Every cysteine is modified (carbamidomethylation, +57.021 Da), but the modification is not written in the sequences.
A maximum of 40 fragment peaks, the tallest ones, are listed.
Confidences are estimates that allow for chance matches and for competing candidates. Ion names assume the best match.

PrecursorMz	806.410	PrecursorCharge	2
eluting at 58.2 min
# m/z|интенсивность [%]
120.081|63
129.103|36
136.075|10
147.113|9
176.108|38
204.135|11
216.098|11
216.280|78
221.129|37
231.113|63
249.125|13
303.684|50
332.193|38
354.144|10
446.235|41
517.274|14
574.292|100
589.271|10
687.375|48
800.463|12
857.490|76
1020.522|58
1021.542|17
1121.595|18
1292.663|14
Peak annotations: y1+ 147.113, y2+ 204.135, y4+ 332.193, y5+ 446.235, y6+ 517.274, y7+ 574.292, y8+ 687.375, y9+ 800.463, y10+ 857.490, y12+ 1121.595, y14+ 1292.663, b2+ 249.125, y1-H2O+ 129.103, b2-H2O+ 231.113, b10-H2O+ 1020.522, a2+ 221.129, int(NT) 216.098, immonium F 120.081, immonium Y 136.075
Peptide call: FTAGNTYGLIGANGAGK (99%)
Calculated mass: 1610.8053 Da
Intensity explained: 77%
Cleavages seen: 12 of 16
Neutral mass: 1610.805 Da
Residues whose order the peaks leave open: F1-T2, G4-N5, T6-Y7, G14-A15

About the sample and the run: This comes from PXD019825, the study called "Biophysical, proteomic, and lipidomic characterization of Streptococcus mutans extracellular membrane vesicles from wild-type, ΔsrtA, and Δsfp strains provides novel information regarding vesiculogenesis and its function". The sample analysed here came from Streptococcus mutans serotype C. Sample details: material: cytoplasmic membrane; medium: Terleckyj defined medium; genotype: wild type. Cleavage enzyme: trypsin. The instrument was Q Exactive HF.